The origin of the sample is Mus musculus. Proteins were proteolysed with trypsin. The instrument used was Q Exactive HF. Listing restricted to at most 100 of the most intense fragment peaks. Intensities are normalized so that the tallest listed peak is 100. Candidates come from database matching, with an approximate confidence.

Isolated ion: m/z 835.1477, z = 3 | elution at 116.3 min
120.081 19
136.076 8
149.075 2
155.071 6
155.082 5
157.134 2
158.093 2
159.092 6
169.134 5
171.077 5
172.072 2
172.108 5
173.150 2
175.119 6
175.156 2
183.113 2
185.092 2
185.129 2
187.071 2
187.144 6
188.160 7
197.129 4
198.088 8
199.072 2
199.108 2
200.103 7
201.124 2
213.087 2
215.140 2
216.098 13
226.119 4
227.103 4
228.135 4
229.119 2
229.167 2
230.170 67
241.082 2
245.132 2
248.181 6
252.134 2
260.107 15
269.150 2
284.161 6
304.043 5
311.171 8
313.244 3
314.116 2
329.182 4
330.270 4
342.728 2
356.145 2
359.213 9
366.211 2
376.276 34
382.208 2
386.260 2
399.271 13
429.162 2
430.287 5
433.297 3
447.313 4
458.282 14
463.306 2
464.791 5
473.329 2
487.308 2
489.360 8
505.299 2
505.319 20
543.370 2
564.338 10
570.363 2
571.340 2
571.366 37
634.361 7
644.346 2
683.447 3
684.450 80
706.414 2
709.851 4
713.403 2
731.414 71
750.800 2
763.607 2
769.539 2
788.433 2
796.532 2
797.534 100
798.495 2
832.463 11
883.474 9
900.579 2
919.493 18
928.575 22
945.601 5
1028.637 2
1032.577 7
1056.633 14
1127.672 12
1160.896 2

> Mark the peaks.
376.276 is y1 +K(tmt), 505.319 is y2 +E, 634.361 is y3 +E, 731.414 is y4 +P, 366.211 is y4++, 832.463 is y5 +T, 919.493 is y6 +S, 1032.577 is y7 +L, 359.213 is b1 +(tmt)-E, 458.282 is b2 +V, 571.366 is b3 +L, 684.450 is b4 +L, 797.534 is b5 +L, 487.308 is y2-H2O, 713.403 is y4-H2O, 430.287 is a2, 543.370 is a3, 769.539 is a5, 157.134 is int AL-CO, 172.108 is int QA-CO, 183.113 is int LS-H2O, 185.129 is int AL, 187.144 is int TL-CO, 197.129 is int TL-H2O, 198.088 is int NT-H2O, 199.108 is int TP, 200.103 is int QA, 201.124 is int LS, 215.140 is int TL, 216.098 is int NT, 227.103 is int PE, 228.135 is int LN, 311.171 is int LNT-H2O, 329.182 is int LNT, 356.145 is int PEE, 230.170 is cleaved tag

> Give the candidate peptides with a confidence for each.
(tmt)-EVLLLM(ox)QALNTLSTPEEK(tmt)
Estimated probability: 90%
Alternative assignments: none in contention

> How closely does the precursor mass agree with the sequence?
The theoretical value, m/z 835.1413, yields a relative error of +7.7 ppm.

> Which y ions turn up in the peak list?
y1, y2, y3, y4, y5, y6 and y7.

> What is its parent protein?
Gamma-taxilin (Txlng, Q8BHN1), residues 138 to 155.

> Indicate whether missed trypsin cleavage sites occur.
No, none.